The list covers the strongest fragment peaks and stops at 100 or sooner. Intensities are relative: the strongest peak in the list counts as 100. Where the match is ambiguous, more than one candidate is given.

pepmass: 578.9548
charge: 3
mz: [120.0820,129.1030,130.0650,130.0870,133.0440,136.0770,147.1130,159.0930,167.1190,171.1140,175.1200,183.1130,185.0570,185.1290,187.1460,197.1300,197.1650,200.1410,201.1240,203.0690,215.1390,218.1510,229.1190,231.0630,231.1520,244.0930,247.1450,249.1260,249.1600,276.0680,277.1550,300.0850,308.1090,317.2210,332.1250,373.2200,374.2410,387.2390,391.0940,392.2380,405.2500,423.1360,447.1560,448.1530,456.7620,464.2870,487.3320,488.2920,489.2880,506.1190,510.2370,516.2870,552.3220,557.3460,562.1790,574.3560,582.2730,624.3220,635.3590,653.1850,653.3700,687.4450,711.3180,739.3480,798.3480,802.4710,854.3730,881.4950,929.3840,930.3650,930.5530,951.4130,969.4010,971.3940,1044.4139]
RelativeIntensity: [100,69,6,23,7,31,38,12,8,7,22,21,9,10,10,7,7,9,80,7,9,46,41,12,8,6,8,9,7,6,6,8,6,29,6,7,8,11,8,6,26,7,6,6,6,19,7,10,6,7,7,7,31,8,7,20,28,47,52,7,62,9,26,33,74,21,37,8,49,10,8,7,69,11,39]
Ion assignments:
147.1130,y1 +K
218.1510,y2 +A
317.2210,y3 +V
464.2870,y4 +F
624.3220,y5 +C[Carbamidomethyl]
739.3480,y6 +D
854.3730,y7 +D
969.4010,y8 +D
405.2500,b3 +KYI
552.3220,b4 +F
653.3700,b5 +T
129.1030,y1-H2O
130.0870,y1-NH3
200.1410,y2-H2O
201.1240,y2-NH3
387.2390,b3-H2O
635.3590,b5-H2O
171.1140,int(VA)
187.1460,int(TI-CO)
197.1300,int(TI-H2O)
203.0690,int(DD-CO)
215.1390,int(TI)
229.1190,int(ID)
231.0630,int(DD)
247.1450,int(FV)
249.1260,int(FT)
249.1600,int(YI-CO)
276.0680,int(DC[Carbamidomethyl])
277.1550,int(YI)
308.1090,int(C[Carbamidomethyl]F)
391.0940,int(DDC[Carbamidomethyl])
423.1360,int(DC[Carbamidomethyl]F)
506.1190,int(DDDC[Carbamidomethyl])
120.0820,Imm-F
133.0440,Imm-C(cam)
136.0770,Imm-Y
Peptide matches: {"KYIFTIDDDC[Carbamidomethyl]FVAK": "99%"}
Modified residues: carbamidomethylation on C10
Formula: C80H119N17O24S
Calculated mass: 1733.8335 Da
Backbone bonds with an ion: 11 of 13
Precursor neutral mass: 1733.843 Da

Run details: Species of origin: Arabidopsis thaliana. The sample: strain: Col-0; genotype: wild type; material: seedlings (cotyledons); treatment: lincomycin; time: 6 days after sowing; extract: soluble protein fraction. Proteins were proteolysed with trypsin. The instrument in this experiment was Q Exactive.